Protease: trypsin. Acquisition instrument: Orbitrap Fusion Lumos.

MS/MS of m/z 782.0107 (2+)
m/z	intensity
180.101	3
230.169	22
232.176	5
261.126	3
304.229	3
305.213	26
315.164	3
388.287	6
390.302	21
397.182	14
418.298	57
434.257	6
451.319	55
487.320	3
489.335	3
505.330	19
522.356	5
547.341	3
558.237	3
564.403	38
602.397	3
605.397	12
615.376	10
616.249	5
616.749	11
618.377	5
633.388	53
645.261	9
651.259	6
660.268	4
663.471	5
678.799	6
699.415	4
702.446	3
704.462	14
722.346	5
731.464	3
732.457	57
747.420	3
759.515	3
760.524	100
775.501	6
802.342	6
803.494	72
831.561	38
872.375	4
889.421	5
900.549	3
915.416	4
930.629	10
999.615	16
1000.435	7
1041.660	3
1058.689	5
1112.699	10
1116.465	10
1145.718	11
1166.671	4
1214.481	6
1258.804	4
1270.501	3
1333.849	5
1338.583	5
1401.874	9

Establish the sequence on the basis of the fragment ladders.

A neutral mass of 1562.007 Da follows from the precursor at m/z 782.0107 with charge 2+.

The y ladder begins at 19.018 (water plus a proton) and is read from the C-terminus:
y1 451.319: +432.301 = K(+304.21)
y2 564.403: +113.084 = L/I
y3 663.471: +99.068 = V
y4 760.524: +97.053 = P
y5 831.561: +71.037 = A
y6 930.629: +99.068 = V
y7 1058.689: +128.060 = Q
y8 1145.718: +87.029 = S
Last y -> MH+ (whole peptide): 417.30 = L/I with the terminal +304.21

With a proton (1.007) as the starting point, the b ladder from the N-terminus reads:
b1 418.298: +417.291 = L/I with the terminal +304.21
b2 505.330: +87.032 = S
b3 633.388: +128.058 = Q
b4 732.457: +99.069 = V
b5 803.494: +71.037 = A
b6 900.549: +97.055 = P
b7 999.615: +99.066 = V
b8 1112.699: +113.084 = L/I
From the final b ion to the whole peptide (MH+ minus water): 432.30 = K(+304.21)

The matched peptide reads (+304.21)-LSQVAPVLK(+304.21) and has a calculated mass of 1562.005 Da. Telling L from I takes more than these masses.

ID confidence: 99%
Ion assignments:
305.213 tag ion
315.164 int. SQV
390.302 a1
418.298 b1
451.319 y1
487.320 b2-H2O
505.330 b2
564.403 y2
605.397 a3
615.376 b3-H2O
633.388 b3
663.471 y3
704.462 a4
732.457 b4
760.524 y4
775.501 a5
803.494 b5
831.561 y5
900.549 b6
930.629 y6
999.615 b7
1041.660 y7-NH3
1058.689 y7
1112.699 b8
1145.718 y8